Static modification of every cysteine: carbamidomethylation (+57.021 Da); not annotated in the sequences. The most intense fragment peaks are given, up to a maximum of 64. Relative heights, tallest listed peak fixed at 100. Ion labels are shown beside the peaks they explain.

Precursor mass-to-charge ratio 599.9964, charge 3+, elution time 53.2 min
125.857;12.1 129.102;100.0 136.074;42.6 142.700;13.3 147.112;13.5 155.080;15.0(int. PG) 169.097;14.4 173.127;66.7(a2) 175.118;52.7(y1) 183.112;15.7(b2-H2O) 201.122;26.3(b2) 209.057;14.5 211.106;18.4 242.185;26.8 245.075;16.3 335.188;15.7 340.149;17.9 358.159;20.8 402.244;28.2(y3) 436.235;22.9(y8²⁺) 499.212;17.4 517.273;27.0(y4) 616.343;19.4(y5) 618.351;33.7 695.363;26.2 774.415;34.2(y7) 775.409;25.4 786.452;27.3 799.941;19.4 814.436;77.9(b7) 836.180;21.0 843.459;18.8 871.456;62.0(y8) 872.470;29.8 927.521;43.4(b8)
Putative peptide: SITLRNELPGTVDQVR [0.99]
Mods: none
Calculated mass: 1796.9745 Da
Mass error: -3.9 ppm
Bonds covered: 8 of 15
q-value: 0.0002
Protein: Putative RND efflux system, membrane fusion protein (NITMOv2_0021, A0A0K2G6B4)
Position in protein: 73-88
Order taken from the database: S1-I2, T3-E7, G10-T11, Q14-V15

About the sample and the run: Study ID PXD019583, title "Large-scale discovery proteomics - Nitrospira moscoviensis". In terms of species, the sample is from Nitrospira moscoviensis. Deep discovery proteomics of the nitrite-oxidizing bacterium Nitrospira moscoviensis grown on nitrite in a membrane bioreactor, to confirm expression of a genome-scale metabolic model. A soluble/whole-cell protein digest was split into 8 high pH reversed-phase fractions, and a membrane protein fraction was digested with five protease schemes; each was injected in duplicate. The proteins had been digested by trypsin. Acquired on Q Exactive.